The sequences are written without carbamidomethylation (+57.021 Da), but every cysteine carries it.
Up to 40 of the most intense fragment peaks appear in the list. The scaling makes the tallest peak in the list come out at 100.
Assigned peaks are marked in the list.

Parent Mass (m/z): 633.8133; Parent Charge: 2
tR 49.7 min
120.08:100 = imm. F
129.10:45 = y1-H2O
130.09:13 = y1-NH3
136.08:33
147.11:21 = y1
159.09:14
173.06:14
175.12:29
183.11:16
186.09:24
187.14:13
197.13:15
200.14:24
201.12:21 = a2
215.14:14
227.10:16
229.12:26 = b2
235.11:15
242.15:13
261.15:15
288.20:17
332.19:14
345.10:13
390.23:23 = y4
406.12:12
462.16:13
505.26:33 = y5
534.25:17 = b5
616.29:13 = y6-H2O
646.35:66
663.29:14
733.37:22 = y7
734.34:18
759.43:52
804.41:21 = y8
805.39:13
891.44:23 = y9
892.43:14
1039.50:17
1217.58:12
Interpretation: LDFSAVEN[+0.9840]GSVK
Confidence: 99%
Alternatives: -
Mods: deamidation on N8
Monoisotopic mass: 1265.6139 Da
Intensity explained: 42%
Backbone bonds with an ion: 7 of 11
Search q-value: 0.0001
Organism: Mus musculus
Stretches of unproven order: L1-D2, V6-E7, G9-V11

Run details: The sample originates from Mus musculus. The protein sample was treated with trypsin for digestion. Fragmentation by HCD; spectra measured on Q Exactive HF.